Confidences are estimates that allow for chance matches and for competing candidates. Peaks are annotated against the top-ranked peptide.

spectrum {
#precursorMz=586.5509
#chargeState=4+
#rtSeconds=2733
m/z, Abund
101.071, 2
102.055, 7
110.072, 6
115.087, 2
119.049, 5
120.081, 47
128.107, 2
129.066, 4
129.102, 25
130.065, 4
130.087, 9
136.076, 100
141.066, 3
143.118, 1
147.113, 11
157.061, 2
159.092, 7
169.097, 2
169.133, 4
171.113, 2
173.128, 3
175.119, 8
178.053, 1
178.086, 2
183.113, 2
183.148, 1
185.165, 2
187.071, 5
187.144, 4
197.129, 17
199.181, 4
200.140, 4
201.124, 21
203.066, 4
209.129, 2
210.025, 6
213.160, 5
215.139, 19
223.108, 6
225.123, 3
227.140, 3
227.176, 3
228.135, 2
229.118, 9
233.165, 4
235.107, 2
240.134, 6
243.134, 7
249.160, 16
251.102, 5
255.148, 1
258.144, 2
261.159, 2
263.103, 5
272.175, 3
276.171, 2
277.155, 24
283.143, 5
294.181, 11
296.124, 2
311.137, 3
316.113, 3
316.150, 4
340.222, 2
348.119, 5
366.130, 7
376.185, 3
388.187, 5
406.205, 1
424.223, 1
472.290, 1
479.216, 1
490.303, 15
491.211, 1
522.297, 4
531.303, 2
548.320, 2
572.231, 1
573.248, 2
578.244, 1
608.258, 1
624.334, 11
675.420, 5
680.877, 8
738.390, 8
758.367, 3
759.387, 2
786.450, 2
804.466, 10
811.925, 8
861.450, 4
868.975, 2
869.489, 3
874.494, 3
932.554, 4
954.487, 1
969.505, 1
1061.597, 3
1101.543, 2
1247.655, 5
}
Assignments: a1 at 102.055 | Imm-F at 120.081 | y1-H2O at 129.102 | y1-NH3 at 130.087 | Imm-Y at 136.076 | internal IG-CO at 143.118 | y1 at 147.113 | internal IG at 171.113 | internal GE at 187.071 | y3++ at 197.129 | internal DL-CO at 201.124 | internal SD at 203.066 | a2 at 215.139 | internal YS-CO at 223.108 | b2-H2O at 225.123 | internal DL at 229.118 | internal LF-CO at 233.165 | internal FD-CO at 235.107 | internal EK-H2O at 240.134 | b2 at 243.134 | internal YS at 251.102 | internal EK at 258.144 | internal LF at 261.159 | internal FD at 263.103 | y2-H2O at 276.171 | y2-NH3 at 277.155 | y2 at 294.181 | internal GEE at 316.113 | internal SDL at 316.150 | internal YSD-H2O at 348.119 | internal YSD at 366.130 | internal DLF at 376.185 | b3-H2O at 388.187 | y4-H2O at 472.290 | internal LYSD at 479.216 | y4 at 490.303 | internal DLFD at 491.211 | y9-H2O++ at 522.297 | y9++ at 531.303 | b5 at 608.258 | y11++ at 624.334 | y6 at 675.420 | y12++ at 680.877 | y13++ at 738.390 | y7-H2O at 786.450 | y7 at 804.466 | y14++ at 811.925 | y8 at 932.554 | y17++ at 969.505 | y9 at 1061.597 | y11 at 1247.655
Best match: ELYSDLFDIGEEKEGKPVFK, very strong, 99%
Mods: none | Elemental formula: C108H163N23O35 | Calculated mass: 2342.1682 Da | Mass error: +2.7 ppm | Intensity explained: 75% | Backbone bonds with an ion: 15 of 19 | Taxon: Homo sapiens | Neutral mass: 2342.174 Da

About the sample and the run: Sample source (organism): Homo sapiens. Experimental condition: material: ejaculated spermatozoa. Digestion: trypsin. Frag. method: HCD.